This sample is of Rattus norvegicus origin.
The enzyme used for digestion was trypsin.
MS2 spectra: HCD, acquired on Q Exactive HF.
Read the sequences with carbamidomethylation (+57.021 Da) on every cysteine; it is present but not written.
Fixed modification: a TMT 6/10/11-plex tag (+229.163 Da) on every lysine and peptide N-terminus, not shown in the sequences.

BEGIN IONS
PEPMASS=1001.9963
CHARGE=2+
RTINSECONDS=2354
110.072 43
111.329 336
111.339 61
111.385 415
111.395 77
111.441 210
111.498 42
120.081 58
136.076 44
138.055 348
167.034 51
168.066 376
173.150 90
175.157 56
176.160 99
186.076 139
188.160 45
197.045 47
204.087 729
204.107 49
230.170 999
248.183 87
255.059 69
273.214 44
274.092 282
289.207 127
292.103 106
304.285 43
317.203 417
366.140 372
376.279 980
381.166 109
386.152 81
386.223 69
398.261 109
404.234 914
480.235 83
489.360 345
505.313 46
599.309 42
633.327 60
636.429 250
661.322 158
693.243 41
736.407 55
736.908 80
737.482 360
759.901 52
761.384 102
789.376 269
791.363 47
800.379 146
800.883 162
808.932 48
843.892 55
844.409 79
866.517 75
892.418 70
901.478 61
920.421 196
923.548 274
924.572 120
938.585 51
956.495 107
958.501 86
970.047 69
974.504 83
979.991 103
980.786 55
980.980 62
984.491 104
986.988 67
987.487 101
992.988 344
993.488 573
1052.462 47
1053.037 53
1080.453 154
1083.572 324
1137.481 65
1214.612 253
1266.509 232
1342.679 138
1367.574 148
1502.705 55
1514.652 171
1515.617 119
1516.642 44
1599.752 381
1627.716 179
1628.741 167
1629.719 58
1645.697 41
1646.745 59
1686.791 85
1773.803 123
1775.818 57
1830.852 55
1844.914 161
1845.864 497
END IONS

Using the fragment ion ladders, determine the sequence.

In neutral form, the 2+ precursor at m/z 1001.9963 has a mass of 2001.978 Da.

The y ions, taken from the C-terminus, build up from water plus a proton (19.018):
y1 376.279: +357.261 = K(+229.16)
y2 489.360: +113.081 = L/I
y3 636.429: +147.069 = F
y4 737.482: +101.053 = T
y5 866.517: +129.035 = E
y6 923.548: +57.031 = G
y7 1083.572: +160.024 = C(+57.02)
y8 1214.612: +131.040 = M
y9 1342.679: +128.067 = Q
y10 1502.705: +160.026 = C(+57.02)
y11 1599.752: +97.047 = P
y12 1686.791: +87.039 = S
What remains between the final y ion and the whole peptide (MH+)? 316.19 = S with the terminal +229.16

b series, reading in from the N-terminus, initial value a proton (1.007):
b1 317.203: +316.196 = S with the terminal +229.16
b2 404.234: +87.031 = S
b4 661.322: +257.088 = possibly C(+57.02) + P, or E + Q (order not shown)
b5 789.376: +128.054 = Q
b6 920.421: +131.045 = M
b7 1080.453: +160.032 = C(+57.02)
b8 1137.481: +57.028 = G
b9 1266.509: +129.028 = E
b10 1367.574: +101.065 = T
b11 1514.652: +147.078 = F
b12 1627.716: +113.064 = L/I
Remainder from the last b ion to MH+ minus water: 357.26 = K(+229.16)

SSPCQMCGETFLK is the matched peptide, and its calculated mass is 2001.973 Da. The steps do not tell L from I, so the letters chosen there are not shown by the ladders.

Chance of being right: 0.99
Assignments: immonium F = 120.081; whole tag = 230.170; a1 = 289.207; b1 = 317.203; y1 = 376.279; internal PCQ = 386.152; b2-H2O = 386.223; b2 = 404.234; y2 = 489.360; a4 = 633.327; y3 = 636.429; b4 = 661.322; y4 = 737.482; a5 = 761.384; b5 = 789.376; y11-H2O++ = 791.363; y11++ = 800.379; y11++ 13C = 800.883; y12++ = 843.892; y5 = 866.517; b6 = 920.421; y6 = 923.548; parent-H2O++ = 992.988; parent-NH3++ = 993.488; a7 = 1052.462; b7 = 1080.453; y7 = 1083.572; b8 = 1137.481; y8 = 1214.612; b9 = 1266.509; y9 = 1342.679; b10 = 1367.574; y10 = 1502.705; b11 = 1514.652; y11 = 1599.752; b12 = 1627.716; y12 = 1686.791